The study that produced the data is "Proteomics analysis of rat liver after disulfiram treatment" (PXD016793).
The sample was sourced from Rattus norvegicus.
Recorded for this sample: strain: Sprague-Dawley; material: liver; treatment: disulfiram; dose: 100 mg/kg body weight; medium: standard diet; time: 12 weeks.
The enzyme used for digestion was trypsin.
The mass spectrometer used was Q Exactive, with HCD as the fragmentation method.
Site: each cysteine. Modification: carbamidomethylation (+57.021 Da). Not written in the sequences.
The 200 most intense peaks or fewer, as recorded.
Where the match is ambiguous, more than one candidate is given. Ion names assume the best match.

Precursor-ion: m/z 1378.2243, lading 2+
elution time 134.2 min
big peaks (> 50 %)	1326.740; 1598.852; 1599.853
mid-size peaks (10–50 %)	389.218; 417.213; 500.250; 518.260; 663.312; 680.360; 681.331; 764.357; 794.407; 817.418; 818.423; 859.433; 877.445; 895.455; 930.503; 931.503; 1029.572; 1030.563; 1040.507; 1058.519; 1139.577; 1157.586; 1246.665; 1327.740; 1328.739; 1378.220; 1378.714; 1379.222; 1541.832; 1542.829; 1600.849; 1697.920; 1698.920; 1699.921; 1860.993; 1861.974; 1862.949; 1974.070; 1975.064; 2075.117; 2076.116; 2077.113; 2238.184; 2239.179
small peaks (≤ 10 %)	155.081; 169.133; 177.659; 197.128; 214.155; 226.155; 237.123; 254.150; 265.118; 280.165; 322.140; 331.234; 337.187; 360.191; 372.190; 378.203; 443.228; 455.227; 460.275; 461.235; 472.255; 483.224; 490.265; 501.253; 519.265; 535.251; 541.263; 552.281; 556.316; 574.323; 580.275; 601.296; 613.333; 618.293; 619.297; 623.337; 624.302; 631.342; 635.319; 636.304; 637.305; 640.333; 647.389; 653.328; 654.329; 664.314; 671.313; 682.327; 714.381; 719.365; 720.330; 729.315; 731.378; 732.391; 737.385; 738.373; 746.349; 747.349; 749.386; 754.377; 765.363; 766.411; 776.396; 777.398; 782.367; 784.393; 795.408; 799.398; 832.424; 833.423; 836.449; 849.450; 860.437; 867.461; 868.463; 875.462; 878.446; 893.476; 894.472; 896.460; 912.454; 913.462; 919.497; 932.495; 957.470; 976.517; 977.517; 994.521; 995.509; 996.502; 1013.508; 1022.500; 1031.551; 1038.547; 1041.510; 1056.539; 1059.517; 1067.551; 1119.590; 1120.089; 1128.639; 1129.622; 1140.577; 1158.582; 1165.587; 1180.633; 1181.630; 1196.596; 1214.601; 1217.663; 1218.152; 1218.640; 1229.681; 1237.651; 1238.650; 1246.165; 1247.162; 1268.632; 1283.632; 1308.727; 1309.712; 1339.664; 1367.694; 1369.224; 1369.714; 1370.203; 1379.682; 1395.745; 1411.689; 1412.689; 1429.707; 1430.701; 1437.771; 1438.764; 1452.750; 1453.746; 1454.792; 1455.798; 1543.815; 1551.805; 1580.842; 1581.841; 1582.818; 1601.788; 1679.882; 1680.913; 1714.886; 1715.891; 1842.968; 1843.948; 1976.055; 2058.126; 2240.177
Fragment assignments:
331.234 → y3 +ALK
460.275 → y4 +E
623.337 → y5 +Y
680.360 → y6 +G
817.418 → y7 +H
930.503 → y8 +L
1029.572 → y9 +V
1128.639 → y10 +V
1229.681 → y11 +T
1326.740 → y12 +P
1454.792 → y13 +Q
1541.832 → y14 +S
1598.852 → y15 +G
1697.920 → y16 +V
1860.993 → y17 +Y
1974.070 → y18 +L
2075.117 → y19 +T
2238.184 → y20 +Y
1119.590 → y20++
1217.663 → y22++ +PV
1246.165 → y23++ +G
265.118 → b2 +TY
322.140 → b3 +G
518.260 → b5 +PV
782.367 → b7 +YT
895.455 → b8 +L
1058.519 → b9 +Y
1157.586 → b10 +V
1214.601 → b11 +G
1429.707 → b13 +SQ
1038.547 → b19++
1308.727 → y12-H2O
1309.712 → y12-NH3
1437.771 → y13-NH3
1580.842 → y15-H2O
1842.968 → y17-H2O
1843.948 → y17-NH3
1237.651 → y23-NH3++
500.250 → b5-H2O
663.312 → b6-H2O
764.357 → b7-H2O
877.445 → b8-H2O
1040.507 → b9-H2O
1139.577 → b10-H2O
1196.596 → b11-H2O
1283.632 → b12-H2O
1411.689 → b13-H2O
237.123 → a2
490.265 → a5
754.377 → a7
867.461 → a8
1369.224 → precursor-H2O++
1378.220 → precursor++
155.081 → internal-GP
169.133 → internal-PV-CO
197.128 → internal-PV
254.150 → internal-GPV
360.191 → internal-PVY
372.190 → internal-VGSQ
378.203 → internal-YTL
417.213 → internal-YGPV
461.235 → internal-PVYT
541.263 → internal-YTLY
574.323 → internal-PVYTL
647.389 → internal-PTVVLH
737.385 → internal-PVYTLY
501.253 → b5-H2O isotope
519.265 → b5 isotope
664.314 → b6-H2O isotope
765.363 → b7-H2O isotope
818.423 → y7 isotope
868.463 → a8 isotope
878.446 → b8-H2O isotope
896.460 → b8 isotope
931.503 → y8 isotope
1041.510 → b9-H2O isotope
1059.517 → b9 isotope
1120.089 → y20++ isotope
1140.577 → b10-H2O isotope
1158.582 → b10 isotope
1246.665 → y23++ isotope
1247.162 → y23++ 2nd isotope
1327.740 → y12 isotope
1328.739 → y12 2nd isotope
1369.714 → precursor-H2O++ isotope
1378.714 → precursor++ isotope
1379.222 → precursor++ 2nd isotope
1412.689 → b13-H2O isotope
1430.701 → b13 isotope
1438.764 → y13-NH3 isotope
1455.798 → y13 isotope
1542.829 → y14 isotope
1581.841 → y15-H2O isotope
1599.853 → y15 isotope
1600.849 → y15 2nd isotope
1698.920 → y16 isotope
1699.921 → y16 2nd isotope
1975.064 → y18 isotope
1976.055 → y18 2nd isotope
2076.116 → y19 isotope
2077.113 → y19 2nd isotope
2239.179 → y20 isotope
2240.177 → y20 2nd isotope
Proposed sequence: TYGPVYTLYVGSQPTVVLHGYEALK (99%)
Modified residues: none | Calculated monoisotopic mass: 2754.4269 Da | Precursor error: +2.6 ppm | Intensity explained: 75% | Bonds covered: 20 of 24 | From protein: Cytochrome P450 2C13, male-specific (Cyp2c13, P20814) | Residues: 60-84 | Measured neutral mass: 2754.434 Da